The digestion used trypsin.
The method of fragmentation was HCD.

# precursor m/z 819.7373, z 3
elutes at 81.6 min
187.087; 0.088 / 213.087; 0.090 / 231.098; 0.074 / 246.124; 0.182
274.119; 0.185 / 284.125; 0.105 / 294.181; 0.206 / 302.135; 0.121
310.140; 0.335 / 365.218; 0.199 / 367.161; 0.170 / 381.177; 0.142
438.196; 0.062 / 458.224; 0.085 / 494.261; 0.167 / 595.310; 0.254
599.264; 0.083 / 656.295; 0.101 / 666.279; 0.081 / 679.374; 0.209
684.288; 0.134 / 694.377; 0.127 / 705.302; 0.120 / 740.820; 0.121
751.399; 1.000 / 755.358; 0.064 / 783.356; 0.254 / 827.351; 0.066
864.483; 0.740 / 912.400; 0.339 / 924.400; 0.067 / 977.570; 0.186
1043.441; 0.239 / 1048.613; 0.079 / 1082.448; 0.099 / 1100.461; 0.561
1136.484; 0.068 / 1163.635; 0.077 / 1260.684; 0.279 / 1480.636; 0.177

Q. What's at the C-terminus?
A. It is lysine (K).

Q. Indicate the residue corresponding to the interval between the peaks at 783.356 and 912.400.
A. That is a gap of 129.044, so it matches glutamate (E) (residue mass 129.043).

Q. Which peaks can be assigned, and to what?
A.
294.181 → y2
365.218 → y3
494.261 → y4
595.310 → y5
694.377 → y6
751.399 → y7
864.483 → y8
977.570 → y9
1048.613 → y10
1163.635 → y11
1260.684 → y12
679.374 → y13++
274.119 → b2
684.288 → b5
783.356 → b6
912.400 → b7
1043.441 → b8
1100.461 → b9
599.264 → b10++
705.302 → b12++
1480.636 → b13
740.820 → b13++
666.279 → b5-H2O
1082.448 → b9-H2O
246.124 → a2
656.295 → a5
755.358 → a6
213.087 → int(PD)
231.098 → int(TE)
284.125 → int(PDA)
302.135 → int(TEA)
310.140 → int(PPD)
367.161 → int(GPPD)
381.177 → int(PPDA)

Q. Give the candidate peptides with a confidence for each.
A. SWWSHVEMGPPDAILGVTEAFK (99%)

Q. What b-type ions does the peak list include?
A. b2, b5, b6, b7, b8, b9, b10, b12 and b13.

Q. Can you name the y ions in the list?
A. y2, y3, y4, y5, y6, y7, y8, y9, y10, y11, y12 and y13.

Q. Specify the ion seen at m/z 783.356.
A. m/z 783.356 represents b6, namely the first 6 residues (SWWSHV), charge 1+.